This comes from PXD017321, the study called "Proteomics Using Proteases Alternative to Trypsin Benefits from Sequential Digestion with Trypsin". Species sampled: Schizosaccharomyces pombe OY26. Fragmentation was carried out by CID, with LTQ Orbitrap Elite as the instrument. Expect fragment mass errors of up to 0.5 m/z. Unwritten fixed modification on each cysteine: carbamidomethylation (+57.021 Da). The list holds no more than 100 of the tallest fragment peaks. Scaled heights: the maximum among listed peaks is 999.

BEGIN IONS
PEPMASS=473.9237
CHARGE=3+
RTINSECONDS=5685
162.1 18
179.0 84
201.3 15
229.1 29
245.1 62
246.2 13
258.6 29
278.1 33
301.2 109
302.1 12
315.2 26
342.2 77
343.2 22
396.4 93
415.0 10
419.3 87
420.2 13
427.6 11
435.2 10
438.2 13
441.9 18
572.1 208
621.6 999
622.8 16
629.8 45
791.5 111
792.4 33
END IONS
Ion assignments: 179.0 [y1 +C] | 278.1 [y2 +V] | 791.5 [y6] | 396.4 [y6++] | 419.3 [b3 +DRF] | 258.6 [b4++ +P] | 315.2 [b5++ +I] | 572.1 [b9++] | 621.6 [b10++ +V] | 420.2 [b3 isotope] | 792.4 [y6 isotope]
Best hit: DRFPIPRFIVC (0.99)
PTMs: only the fixed ones | Explained intensity: 78% | Bonds covered: 5 of 10 | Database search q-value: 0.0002 | Measured neutral mass: 1418.749 Da | Order not shown by the fragments: D1-F3, P6-I9